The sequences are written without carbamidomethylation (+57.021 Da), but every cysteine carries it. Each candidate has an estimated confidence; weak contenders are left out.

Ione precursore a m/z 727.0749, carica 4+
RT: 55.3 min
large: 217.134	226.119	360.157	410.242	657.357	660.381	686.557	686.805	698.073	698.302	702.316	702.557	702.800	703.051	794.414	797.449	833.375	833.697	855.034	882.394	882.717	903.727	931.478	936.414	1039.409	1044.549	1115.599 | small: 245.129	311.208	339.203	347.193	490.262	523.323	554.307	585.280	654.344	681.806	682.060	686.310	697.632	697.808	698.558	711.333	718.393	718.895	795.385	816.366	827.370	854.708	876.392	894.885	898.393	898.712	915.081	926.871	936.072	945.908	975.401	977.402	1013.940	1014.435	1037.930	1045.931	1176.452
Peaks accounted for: y5 = 490.262; y10 = 1039.409; y11 = 1176.452; y18(2+) = 926.871; y19(2+) = 977.402; y20(2+) = 1045.931; y20(3+) = 697.632; y24(3+) = 816.366; y25(3+) = 854.708; y26(3+) = 903.727; y27(3+) = 936.072; y7-18 = 702.316; y10-64 = 975.401; y18-64(2+) = 894.885; y27(3+) 13C = 936.414
Likeliest peptide: VPFDAATLHTSTAM(ox)AAQHGM(ox)DDDGTGQK - 40% or something else - 60%

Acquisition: The proteins underwent trypsin digestion. The mass spectrometer used was Orbitrap Exploris 480, with HCD as the fragmentation method.